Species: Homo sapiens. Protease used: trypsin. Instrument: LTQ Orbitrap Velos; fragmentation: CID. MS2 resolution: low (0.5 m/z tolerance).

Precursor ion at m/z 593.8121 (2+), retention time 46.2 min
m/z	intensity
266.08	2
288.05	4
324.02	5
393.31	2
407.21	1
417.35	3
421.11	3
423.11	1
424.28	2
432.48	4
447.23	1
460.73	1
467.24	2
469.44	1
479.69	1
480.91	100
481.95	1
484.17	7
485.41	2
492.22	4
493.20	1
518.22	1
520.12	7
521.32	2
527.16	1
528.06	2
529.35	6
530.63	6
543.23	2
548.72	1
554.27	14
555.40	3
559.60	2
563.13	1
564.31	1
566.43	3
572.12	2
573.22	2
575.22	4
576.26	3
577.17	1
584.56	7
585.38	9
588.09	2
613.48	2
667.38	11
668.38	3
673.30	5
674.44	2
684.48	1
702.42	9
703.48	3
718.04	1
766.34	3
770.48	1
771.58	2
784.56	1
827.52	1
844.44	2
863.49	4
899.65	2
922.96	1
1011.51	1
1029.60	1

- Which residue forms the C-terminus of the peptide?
  Arginine (R).

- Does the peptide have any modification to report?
  Yes. Modification entry: cyclisation to pyroglutamate on the N-terminus.

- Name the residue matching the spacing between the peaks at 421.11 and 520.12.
  Observed difference: 99.01. Matching residue: valine (V). Residue mass: 99.07.

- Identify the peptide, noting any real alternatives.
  {"(-17.03)-QDPPVIHELR": "99%"}

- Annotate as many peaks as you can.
  y(2): 288.05
b(3): 324.02
b(4): 421.11
y(8)^2: 480.91
a(5): 492.22
b(5): 520.12
b(5) M+1: 521.32
y(4): 554.27
y(4) M+1: 555.40
y(5): 667.38
y(5) M+1: 668.38
y(6): 766.34
y(7): 863.49

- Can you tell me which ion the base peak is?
  What appears at m/z 480.91 is y(8)^2, namely the last 8 residues (PPVIHELR), charge 2+.

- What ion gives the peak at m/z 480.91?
  m/z 480.91 is assigned as y(8)^2, that is, the last 8 residues (PPVIHELR), charge 2+.

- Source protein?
  DnaJ homolog subfamily B member 4 (DNAJB4, Q9UDY4), residues 156 to 165.

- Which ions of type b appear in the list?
  b3, b4 and b5.